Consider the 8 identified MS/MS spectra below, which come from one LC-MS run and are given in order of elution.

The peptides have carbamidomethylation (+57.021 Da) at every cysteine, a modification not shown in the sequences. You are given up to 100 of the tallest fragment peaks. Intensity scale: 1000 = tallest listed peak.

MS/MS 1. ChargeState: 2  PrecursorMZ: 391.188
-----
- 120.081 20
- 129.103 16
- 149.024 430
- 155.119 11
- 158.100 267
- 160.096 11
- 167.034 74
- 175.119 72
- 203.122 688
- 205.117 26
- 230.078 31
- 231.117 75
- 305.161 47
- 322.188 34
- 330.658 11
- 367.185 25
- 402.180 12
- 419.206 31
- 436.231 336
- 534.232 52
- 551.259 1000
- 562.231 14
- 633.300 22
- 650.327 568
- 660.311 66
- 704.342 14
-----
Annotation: y4 551.259, a2 203.122, y5 650.327, y3 436.231, b2 231.117, y1 175.119, y4-NH3 534.232, y2-NH3 305.161, y2 322.188, y3-NH3 419.206, internal DN 230.078, y5-NH3 633.300, imm F 120.081
Possible peptides:
  MVDNFR [0.99]
Chemical formula: C33H52N10O10S | Matched intensity: 75% | Protein match: Carbonic anhydrase 5B, mitochondrial (CA5B, Q9Y2D0) | Protein positions: 277-282 | Protein's organism: Homo sapiens | Neutral mass: 780.361 Da

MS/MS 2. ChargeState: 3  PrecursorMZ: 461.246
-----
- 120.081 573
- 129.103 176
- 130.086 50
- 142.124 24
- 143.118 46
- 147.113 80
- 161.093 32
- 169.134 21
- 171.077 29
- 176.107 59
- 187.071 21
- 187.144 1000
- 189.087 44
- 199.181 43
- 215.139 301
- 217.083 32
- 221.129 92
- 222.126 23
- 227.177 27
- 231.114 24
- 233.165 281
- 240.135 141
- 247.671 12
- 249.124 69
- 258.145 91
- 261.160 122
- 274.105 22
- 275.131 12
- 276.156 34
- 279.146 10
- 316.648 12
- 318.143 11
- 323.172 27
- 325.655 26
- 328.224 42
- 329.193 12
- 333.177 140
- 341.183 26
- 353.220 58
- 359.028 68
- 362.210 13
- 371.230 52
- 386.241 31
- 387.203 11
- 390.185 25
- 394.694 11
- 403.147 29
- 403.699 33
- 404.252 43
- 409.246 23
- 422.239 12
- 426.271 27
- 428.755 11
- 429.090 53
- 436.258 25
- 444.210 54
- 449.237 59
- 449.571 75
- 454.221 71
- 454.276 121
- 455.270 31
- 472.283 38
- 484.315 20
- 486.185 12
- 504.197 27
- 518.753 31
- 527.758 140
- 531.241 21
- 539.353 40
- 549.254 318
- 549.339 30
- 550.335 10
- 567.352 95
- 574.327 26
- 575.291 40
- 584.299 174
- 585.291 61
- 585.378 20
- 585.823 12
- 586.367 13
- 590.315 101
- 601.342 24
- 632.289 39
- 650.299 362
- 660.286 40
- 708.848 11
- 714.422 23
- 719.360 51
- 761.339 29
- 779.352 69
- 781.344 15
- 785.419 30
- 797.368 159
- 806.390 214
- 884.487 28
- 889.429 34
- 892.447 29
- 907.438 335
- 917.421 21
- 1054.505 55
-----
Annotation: a2 187.144, imm F 120.081, y8 907.438, b2 215.139, internal LF-CO 233.165, y7 806.390, y1-H2O 129.103, y10^2+ 584.299, y9^2+ 527.758, internal LF 261.160, y5 590.315, internal FT-CO 221.129, y2-H2O 258.145, y1 147.113, y8^2+ 454.221, internal FT 249.124, internal LFTS 449.237, y9 1054.505, internal EGEK 444.210, y6 719.360, y1-NH3 130.086, internal TS 189.087, y3 404.252, internal LL-CO 199.181, b3 328.224, y10-H2O^2+ 575.291, y8-H2O 889.429, y2 276.156, y7^2+ 403.699, internal SE 217.083, internal TS-CO 161.093, y3-H2O 386.241, y9-H2O^2+ 518.753, internal SEGE 403.147, internal TS-H2O 171.077, internal LL 227.177, internal FT-H2O 231.114, internal SEG 274.105, internal EG 187.071, internal LFT 362.210, y7-H2O^2+ 394.694
Possible peptides:
  TLLFTSEGEKEK [0.99]
Chemical formula: C61H100N14O22 | Matched intensity: 63% | Protein match: Carbonic anhydrase 5B, mitochondrial (CA5B, Q9Y2D0) | Protein positions: 264-275 | Protein's organism: Homo sapiens | Neutral mass: 1380.716 Da

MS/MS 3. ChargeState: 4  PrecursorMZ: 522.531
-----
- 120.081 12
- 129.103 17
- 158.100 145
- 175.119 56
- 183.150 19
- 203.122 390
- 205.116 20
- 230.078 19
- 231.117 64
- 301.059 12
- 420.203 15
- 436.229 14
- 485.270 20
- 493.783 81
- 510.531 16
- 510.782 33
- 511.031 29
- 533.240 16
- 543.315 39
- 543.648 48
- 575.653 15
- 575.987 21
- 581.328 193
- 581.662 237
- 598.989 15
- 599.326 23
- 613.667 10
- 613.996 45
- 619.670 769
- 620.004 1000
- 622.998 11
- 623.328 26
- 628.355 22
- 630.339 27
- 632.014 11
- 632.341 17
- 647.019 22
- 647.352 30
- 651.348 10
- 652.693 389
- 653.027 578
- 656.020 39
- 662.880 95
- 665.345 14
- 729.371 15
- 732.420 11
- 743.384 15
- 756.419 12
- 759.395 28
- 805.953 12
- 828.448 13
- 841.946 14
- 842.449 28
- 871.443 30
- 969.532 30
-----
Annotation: y15^3+ 13C 620.004, y15^3+ 619.670, y16^3+ 13C 653.027, a2 203.122, y16^3+ 652.693, y14^3+ 13C 581.662, y14^3+ 581.328, y11^2+ 662.880, y8^2+ 493.783, b2 231.117, y1 175.119, y13^3+ 13C 543.648, y13^3+ 543.315, y8-NH3 969.532, y6-NH3 759.395, y5-NH3 628.355, y8-NH3^2+ 485.270, internal DN 230.078, y13-NH3^2+ 805.953, imm F 120.081, y12-NH3^2+ 732.420
Possible peptides:
  MVDNFRPLQPLMNRTVR [0.90]
Chemical formula: C90H151N29O24S2 | Matched intensity: 84% | Protein match: Carbonic anhydrase 5B, mitochondrial (CA5B, Q9Y2D0) | Protein positions: 277-293 | Protein's organism: Homo sapiens | Neutral mass: 2086.095 Da

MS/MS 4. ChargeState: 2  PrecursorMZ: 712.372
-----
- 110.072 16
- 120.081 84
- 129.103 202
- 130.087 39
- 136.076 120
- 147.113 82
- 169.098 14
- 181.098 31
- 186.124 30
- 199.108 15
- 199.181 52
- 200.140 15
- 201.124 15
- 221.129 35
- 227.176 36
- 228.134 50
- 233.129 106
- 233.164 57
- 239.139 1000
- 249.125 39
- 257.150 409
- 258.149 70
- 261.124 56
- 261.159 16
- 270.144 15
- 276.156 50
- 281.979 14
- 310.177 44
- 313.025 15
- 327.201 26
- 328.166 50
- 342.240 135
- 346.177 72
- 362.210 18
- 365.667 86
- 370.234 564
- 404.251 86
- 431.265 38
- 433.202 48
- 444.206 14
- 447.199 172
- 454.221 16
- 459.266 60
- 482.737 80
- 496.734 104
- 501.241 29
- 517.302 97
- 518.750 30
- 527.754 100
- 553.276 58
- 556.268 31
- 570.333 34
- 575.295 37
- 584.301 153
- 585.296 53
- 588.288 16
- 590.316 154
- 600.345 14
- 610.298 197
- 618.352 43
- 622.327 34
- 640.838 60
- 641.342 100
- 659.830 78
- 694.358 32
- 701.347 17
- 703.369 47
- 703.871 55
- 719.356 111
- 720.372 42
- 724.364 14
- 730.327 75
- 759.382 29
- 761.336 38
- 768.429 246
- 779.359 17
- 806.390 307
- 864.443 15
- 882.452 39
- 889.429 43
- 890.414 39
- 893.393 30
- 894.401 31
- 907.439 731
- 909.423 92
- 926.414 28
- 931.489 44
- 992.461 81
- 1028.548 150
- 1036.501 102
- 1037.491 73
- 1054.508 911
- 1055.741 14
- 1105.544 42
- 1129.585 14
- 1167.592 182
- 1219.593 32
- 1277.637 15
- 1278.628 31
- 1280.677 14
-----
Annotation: b2-H2O 239.139, y9 1054.508, y8 907.439, b3 370.234, b2 257.150, y7 806.390, y1-H2O 129.103, y10 1167.592, y5 590.316, y10^2+ 584.301, a3 342.240, y6 719.356, y9-H2O 1036.501, y9^2+ 527.754, b4 517.302, y3 404.251, imm F 120.081, y1 147.113, y9-NH3 1037.491, y2-H2O 258.149, y11^2+ 640.838, internal LF-CO 233.164, p-H2O^2+ 13C 703.871, internal LL-CO 199.181, y2 276.156, p-H2O^2+ 703.369, b5 618.352, y8-H2O 889.429, internal FT 249.125, y8-NH3 890.414, y1-NH3 130.087, y10-H2O^2+ 575.295, internal LL 227.176, internal FT-CO 221.129, y9-H2O^2+ 518.750, internal LFT 362.210, y6-H2O 701.347, y8^2+ 454.221, internal LF 261.159, b11 1277.637, b5-H2O 600.345, y11 1280.677
Possible peptides:
  (ac)-TLLFTSEGEKEK [0.99]
Chemical formula: C63H102N14O23 | Matched intensity: 67% | Protein match: Carbonic anhydrase 5B, mitochondrial (CA5B, Q9Y2D0) | Protein positions: 264-275 | Protein's organism: Homo sapiens | Neutral mass: 1422.729 Da

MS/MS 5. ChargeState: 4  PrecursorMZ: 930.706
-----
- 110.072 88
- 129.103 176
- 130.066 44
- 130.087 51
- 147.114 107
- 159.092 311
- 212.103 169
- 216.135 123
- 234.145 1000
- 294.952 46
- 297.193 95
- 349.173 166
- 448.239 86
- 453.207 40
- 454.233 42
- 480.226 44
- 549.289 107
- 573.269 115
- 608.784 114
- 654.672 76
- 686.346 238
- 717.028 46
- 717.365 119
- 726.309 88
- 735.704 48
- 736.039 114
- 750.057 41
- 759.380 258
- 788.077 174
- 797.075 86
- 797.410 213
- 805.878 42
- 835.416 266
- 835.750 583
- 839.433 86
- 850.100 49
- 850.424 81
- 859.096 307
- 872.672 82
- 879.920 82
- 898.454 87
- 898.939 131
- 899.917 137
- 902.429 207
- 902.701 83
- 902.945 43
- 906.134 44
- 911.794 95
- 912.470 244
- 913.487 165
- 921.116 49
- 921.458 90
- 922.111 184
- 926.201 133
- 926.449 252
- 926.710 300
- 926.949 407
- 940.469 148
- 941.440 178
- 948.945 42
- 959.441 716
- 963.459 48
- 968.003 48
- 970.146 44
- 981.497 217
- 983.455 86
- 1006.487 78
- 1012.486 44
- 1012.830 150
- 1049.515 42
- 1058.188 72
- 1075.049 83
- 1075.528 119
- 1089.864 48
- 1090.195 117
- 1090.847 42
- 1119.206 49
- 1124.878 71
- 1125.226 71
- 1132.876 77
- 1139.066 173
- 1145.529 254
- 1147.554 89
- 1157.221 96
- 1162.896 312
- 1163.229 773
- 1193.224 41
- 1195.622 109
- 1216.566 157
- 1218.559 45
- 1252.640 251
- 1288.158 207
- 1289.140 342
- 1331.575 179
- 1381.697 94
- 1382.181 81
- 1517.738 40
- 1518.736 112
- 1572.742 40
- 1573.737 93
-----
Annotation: y2 234.145, b30^3+ 13C 1163.229, y9 959.441, b21^3+ 13C 835.750, b30^3+ 1162.896, imm W 159.092, b22^3+ 859.096, b21^3+ 835.416, b19^3+ 759.380, y10 1145.529, p-NH3^4+ 926.449, b21^2+ 1252.640, y6 686.346, b16^2+ 981.497, b20^3+ 13C 797.410, y8 902.429, b22^2+ 1288.158, y12 1331.575, y9-H2O 941.440, y1-H2O 129.103, b3 212.103, y3 349.173, y11 1216.566, p-H2O^4+ 926.201, y2-H2O 216.135, y10^2+ 573.269, b18^3+ 13C 736.039, y11^2+ 608.784, y5 549.289, y1 147.114, b23^3+ 13C 921.458, imm H 110.072, b20^3+ 797.075, b14^2+ 839.433, y4 448.239, y16^2+ 879.920, b9-H2O 1006.487, b16^3+ 654.672, y1-NH3 130.087, b23^3+ 921.116, b18^3+ 735.704, y9^2+ 480.226, b5 454.233, y15 1572.742, b26^2+ 1517.738, internal HTVD 453.207
Possible peptides:
  GGPLEHNYRLKQFHFHWGAIDAWGSEHTVDSK [0.99]
Chemical formula: C170H239N49O47 | Matched intensity: 63% | Protein match: Carbonic anhydrase 5B, mitochondrial (CA5B, Q9Y2D0) | Protein positions: 117-148 | Protein's organism: Homo sapiens | Neutral mass: 3718.795 Da

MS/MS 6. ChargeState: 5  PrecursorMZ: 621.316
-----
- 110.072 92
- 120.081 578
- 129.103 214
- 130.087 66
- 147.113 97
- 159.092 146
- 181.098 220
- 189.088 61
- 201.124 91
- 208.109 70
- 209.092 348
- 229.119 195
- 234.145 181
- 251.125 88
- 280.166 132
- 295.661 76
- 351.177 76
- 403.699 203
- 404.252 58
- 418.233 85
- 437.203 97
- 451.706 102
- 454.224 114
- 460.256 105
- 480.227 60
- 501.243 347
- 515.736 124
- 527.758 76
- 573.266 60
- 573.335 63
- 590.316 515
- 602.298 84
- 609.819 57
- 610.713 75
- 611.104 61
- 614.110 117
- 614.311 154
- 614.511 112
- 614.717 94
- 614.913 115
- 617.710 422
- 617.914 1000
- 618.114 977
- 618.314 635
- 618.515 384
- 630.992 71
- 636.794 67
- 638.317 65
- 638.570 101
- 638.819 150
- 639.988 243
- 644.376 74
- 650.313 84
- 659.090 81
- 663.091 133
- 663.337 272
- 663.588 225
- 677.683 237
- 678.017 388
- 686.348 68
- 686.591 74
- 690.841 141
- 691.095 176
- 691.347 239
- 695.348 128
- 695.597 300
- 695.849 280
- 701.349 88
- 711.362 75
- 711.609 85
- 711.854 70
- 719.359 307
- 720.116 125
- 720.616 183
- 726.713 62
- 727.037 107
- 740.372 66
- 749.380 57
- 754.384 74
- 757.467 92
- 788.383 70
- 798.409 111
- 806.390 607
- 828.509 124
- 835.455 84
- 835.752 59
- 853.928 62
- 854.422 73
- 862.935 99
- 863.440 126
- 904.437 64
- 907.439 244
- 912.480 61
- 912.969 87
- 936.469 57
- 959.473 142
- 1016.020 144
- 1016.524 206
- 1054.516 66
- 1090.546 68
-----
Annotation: p-NH3^5+ 617.914, p-NH3^5+ 13C 618.114, p-NH3^5+ 13C2 618.314, y7 806.390, imm F 120.081, y5 590.316, p-H2O^5+ 617.710, p-NH3^5+ 13C3 618.515, b2-NH3 209.092, y6 719.359, y8 907.439, y1-H2O 129.103, b17-H2O^2+ 13C 1016.524, y7^2+ 403.699, b17-H2O^2+ 1016.020, b16-H2O^2+ 959.473, b9-H2O^2+ 515.736, b8-H2O^2+ 451.706, y1 147.113, b4-NH3 437.203, imm H 110.072, y6-H2O 701.349, b6-H2O 650.313, y5^2+ 295.661, y9^2+ 527.758, y6-H2O^2+ 351.177, y7-H2O 788.383, b2-H2O 208.109, b11-H2O^2+ 636.794, y1-NH3 130.087, y9 1054.516, y3 404.252
Possible peptides:
  QPVEVDHDQLEQFRTLLFTSEGEKEK [0.90]
Chemical formula: C136H212N36O47 | Matched intensity: 50% | Protein match: Carbonic anhydrase 5B, mitochondrial (CA5B, Q9Y2D0) | Protein positions: 250-275 | Protein's organism: Homo sapiens | Neutral mass: 3101.544 Da

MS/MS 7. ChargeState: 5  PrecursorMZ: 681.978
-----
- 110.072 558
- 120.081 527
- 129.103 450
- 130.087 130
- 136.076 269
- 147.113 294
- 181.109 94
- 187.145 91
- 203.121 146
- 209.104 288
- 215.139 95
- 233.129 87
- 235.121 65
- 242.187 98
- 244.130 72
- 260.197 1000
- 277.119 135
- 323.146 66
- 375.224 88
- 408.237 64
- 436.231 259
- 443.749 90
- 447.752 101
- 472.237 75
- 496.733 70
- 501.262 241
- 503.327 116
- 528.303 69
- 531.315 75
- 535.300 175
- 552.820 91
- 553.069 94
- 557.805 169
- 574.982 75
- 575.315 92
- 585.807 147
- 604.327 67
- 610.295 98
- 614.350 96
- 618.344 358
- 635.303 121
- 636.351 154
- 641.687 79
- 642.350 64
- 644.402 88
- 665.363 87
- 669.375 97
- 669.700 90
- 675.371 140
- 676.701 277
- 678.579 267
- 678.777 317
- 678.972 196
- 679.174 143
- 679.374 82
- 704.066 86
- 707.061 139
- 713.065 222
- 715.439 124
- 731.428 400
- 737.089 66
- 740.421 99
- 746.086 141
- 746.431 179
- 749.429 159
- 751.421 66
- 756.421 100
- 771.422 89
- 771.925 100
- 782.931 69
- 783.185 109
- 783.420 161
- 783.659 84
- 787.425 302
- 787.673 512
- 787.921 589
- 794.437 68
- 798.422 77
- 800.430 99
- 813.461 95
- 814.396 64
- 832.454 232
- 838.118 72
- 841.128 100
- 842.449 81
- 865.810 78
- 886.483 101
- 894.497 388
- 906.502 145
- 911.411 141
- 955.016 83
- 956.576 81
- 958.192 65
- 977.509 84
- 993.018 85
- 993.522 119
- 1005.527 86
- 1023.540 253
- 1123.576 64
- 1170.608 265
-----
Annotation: y2 260.197, imm H 110.072, imm F 120.081, y1-H2O 129.103, y6 731.428, y7 894.497, y5 618.344, p-NH3^5+ 13C 678.777, y1 147.113, b2 209.104, imm Y 136.076, p-NH3^5+ 678.579, y9 1170.608, b4 436.231, y8 1023.540, b9^2+ 501.262, b19^3+ 713.065, p-NH3^5+ 13C2 678.972, b5 535.300, b10^2+ 557.805, b7 749.429, b6 636.351, y9^2+ 585.807, y15^2+ 906.502, p-NH3^5+ 13C3 679.174, b20^3+ 746.086, b18^3+ 675.371, internal FE 277.119, y1-NH3 130.087, y4 503.327, b8 886.483, y7^2+ 447.752, y2-H2O 242.187, b11^2+ 614.350, internal TL 215.139, a2 181.109, b15^3+ 13C 575.315, internal TL-CO 187.145, b8^2+ 443.749, y3 375.224, y8-H2O 1005.527, b17^3+ 641.687, b15^3+ 574.982, internal DK 244.130, b22^3+ 838.118, b3 323.146, a4 408.237
Possible peptides:
  HANIVTLHDIIHTEKSLTLVFEYLDKDLK [0.99]
Chemical formula: C156H249N39O46 | Matched intensity: 61% | Protein match: Cyclin-dependent kinase 16 (CDK16, Q00536) | Protein positions: 220-248 | Protein's organism: Homo sapiens | Neutral mass: 3404.854 Da

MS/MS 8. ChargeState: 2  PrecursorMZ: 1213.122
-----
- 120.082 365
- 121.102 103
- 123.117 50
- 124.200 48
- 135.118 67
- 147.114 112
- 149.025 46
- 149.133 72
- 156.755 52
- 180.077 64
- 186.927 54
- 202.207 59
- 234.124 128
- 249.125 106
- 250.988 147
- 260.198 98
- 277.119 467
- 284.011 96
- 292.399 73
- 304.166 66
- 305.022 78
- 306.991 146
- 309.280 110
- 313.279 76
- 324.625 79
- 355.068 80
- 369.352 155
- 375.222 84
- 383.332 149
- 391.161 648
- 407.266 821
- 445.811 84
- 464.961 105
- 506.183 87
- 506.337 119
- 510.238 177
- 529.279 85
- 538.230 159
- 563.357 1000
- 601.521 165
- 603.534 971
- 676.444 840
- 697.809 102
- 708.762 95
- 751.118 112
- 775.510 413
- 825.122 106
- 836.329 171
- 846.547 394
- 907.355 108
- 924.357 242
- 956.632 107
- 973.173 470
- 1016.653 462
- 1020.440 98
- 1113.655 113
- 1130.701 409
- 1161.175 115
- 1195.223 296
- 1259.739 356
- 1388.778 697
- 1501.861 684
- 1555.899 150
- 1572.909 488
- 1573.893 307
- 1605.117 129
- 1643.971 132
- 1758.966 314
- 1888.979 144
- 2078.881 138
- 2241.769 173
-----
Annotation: y5 563.357, y6 676.444, y3 407.266, y13 1388.778, y14 1501.861, b3 391.161, y15 1572.909, b2 277.119, y10 1016.653, y7 775.510, y11 1130.701, y8 846.547, imm F 120.082, y12 1259.739, y17 1758.966, a4 510.238, b4 538.230, y15-NH3 1555.899, y4 506.337, y11-NH3 1113.655, y1 147.114, b8-NH3 907.355, a2 249.125, y2 260.198, b9-NH3 1020.440, internal GVF 304.166
Possible peptides:
  FENFEDAALEENGLAVIGVFLK [0.99]
Chemical formula: C112H169N25O35 | Matched intensity: 60% | Neutral mass: 2424.229 Da

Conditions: In terms of species, the sample is from Homo sapiens. Proteins were cut into peptides with trypsin. Precursor fragmentation: HCD.